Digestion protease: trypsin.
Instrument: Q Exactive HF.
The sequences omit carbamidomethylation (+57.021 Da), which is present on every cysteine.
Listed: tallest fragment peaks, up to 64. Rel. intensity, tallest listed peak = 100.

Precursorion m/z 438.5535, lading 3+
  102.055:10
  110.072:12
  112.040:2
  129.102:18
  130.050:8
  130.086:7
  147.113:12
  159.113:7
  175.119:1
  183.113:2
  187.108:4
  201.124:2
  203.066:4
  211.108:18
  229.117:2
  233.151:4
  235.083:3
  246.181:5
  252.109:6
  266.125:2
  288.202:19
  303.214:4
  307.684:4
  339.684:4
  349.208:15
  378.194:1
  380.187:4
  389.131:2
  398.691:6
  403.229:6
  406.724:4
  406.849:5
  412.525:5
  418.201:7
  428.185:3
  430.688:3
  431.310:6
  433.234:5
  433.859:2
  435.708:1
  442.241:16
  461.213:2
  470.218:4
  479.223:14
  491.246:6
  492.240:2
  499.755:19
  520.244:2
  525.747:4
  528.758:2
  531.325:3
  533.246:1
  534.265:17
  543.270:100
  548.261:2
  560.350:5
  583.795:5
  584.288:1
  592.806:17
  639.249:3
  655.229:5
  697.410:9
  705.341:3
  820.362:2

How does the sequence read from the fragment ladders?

From precursor m/z 438.5535 and charge 3+, the neutral mass comes to 1312.639 Da.

y series read C-terminus first; origin at water plus a proton (19.018):
y1 147.113: +128.095 = K
y2 303.214: +156.101 = R
y3 431.310: +128.096 = K
y4 560.350: +129.040 = E
y5 697.410: +137.060 = H
What is left from the last y ion to MH+: 616.24 = unidentified residues

Reading from the N-terminal end, the b series starts at a proton (1.007):
b1 130.050: +129.043 = tentatively E
b2 229.117: +99.067 = V

Given the precursor mass, the b ion at 229.117 and the y ion at 697.410 break bonds that are 388.13 apart: unidentified residues

So far the sequence reads [129.043 Da]V[388.13 Da]HEKRK, with masses in place of the unread parts.

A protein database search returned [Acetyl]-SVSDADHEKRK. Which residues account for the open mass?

- [Acetyl]-S: calculated 129.043, observed 129.043
- SDAD: calculated 388.123, observed 388.13
Calculated mass 1312.637 Da; observed 1312.639 Da.

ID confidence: near certain
Labelled peaks: [(102.055, "a1+"), (110.072, "imm. H"), (129.102, "y1-H2O+"), (130.050, "b1+"), (130.086, "y1-NH3+"), (147.113, "y1+"), (159.113, "internal-VS-CO"), (187.108, "internal-VS"), (201.124, "a2+"), (203.066, "internal-SD"), (211.108, "b2-H2O+"), (229.117, "b2+"), (303.214, "y2+"), (349.208, "y5++"), (389.131, "internal-SDAD"), (406.724, "y6++"), (431.310, "y3+"), (433.234, "y7-H2O++"), (442.241, "y7++"), (491.246, "y8-NH3++"), (499.755, "y8++"), (534.265, "y9-H2O++"), (543.270, "y9++"), (560.350, "y4+"), (583.795, "y10-H2O++"), (584.288, "y10-NH3++"), (592.806, "y10++"), (697.410, "y5+")]